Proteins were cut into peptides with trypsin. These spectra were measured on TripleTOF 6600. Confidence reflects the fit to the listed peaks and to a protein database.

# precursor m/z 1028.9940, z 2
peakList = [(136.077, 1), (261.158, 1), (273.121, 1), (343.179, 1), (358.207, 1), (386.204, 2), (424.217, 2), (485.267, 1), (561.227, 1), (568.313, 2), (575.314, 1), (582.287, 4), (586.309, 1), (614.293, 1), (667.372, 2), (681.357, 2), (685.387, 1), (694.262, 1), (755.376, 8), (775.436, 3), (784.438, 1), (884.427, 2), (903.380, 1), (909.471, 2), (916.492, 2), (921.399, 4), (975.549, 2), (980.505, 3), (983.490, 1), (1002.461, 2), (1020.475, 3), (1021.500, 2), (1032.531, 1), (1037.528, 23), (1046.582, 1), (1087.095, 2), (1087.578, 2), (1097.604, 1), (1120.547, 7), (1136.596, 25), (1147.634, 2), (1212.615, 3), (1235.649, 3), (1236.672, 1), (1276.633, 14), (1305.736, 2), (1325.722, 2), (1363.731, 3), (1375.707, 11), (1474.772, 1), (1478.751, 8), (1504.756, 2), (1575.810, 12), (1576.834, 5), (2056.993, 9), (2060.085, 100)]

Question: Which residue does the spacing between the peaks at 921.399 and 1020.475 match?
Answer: The spacing comes out at 99.076. That corresponds to valine (V), residue mass 99.068.

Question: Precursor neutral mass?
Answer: 2055.973 Da, where the mass equals 2 times (m/z − 1.00728).

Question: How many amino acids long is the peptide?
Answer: A total of 21 residues.

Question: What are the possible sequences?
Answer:
- GGDYSVDQVVGADIVSAYGGK: 99%

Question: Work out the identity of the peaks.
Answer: immonium Y = 136.077 | y3 = 261.158 | y4 = 424.217 | b6-H2O = 561.227 | y6 = 582.287 | y7 = 681.357 | b7 = 694.262 | b9-H2O = 903.380 | y9 = 909.471 | b9 = 921.399 | y10 = 980.505 | b10-H2O = 1002.461 | b10 = 1020.475 | y11 = 1037.528 | y12 = 1136.596 | y13 = 1235.649 | y14 = 1363.731 | y15 = 1478.751 | parent = 2056.993

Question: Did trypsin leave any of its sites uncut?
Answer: No.

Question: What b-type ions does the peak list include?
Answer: b7, b9 and b10.

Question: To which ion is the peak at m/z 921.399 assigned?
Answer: The ion b9 gives the peak at m/z 921.399; it corresponds to the first 9 residues (GGDYSVDQV), charge 1+.